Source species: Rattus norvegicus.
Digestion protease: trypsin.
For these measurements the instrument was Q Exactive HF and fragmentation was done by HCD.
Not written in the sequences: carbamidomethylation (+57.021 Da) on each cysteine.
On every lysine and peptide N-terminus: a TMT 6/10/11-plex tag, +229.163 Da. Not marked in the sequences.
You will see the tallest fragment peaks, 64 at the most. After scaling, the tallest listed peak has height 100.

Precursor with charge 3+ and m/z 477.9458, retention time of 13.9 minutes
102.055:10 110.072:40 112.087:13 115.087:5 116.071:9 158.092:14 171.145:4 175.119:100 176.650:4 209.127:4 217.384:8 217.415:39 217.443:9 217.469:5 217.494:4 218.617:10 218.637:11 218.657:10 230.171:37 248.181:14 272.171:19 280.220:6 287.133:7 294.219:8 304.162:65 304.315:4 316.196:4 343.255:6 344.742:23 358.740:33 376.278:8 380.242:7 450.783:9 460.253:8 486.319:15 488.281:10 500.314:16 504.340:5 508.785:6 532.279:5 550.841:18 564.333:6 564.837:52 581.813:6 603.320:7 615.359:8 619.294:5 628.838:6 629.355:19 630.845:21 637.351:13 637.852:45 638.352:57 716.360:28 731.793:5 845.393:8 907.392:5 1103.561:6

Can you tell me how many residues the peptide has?
It contains 8 residues.

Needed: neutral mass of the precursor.
That works out to 1430.816 Da: (m/z − 1.00728) × 3.

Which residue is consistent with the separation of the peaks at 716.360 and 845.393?
Difference 129.033, in line with glutamate (E) (residue mass 129.043).

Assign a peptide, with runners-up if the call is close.
KEPSVEER - almost certain, 99%

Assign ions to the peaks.
102.055: imm(E)
112.087: imm(R-NH3)
158.092: y1-NH3+
175.119: y1+
230.171: tag ion
287.133: y2-NH3+
294.219: b1++
304.162: y2+
358.740: b2++
450.783: b4++
500.314: b5++
532.279: y4+
564.837: b6++
619.294: y5+
629.355: b7++
716.360: y6+
845.393: y7+

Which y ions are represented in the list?
y1, y2, y4, y5, y6 and y7.

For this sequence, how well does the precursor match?
+1.5 ppm, based on a calculated m/z of 477.9451.

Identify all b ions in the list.
b1, b2, b4, b5, b6 and b7.

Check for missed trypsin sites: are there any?
The chain stayed uncut after K1, which makes 1.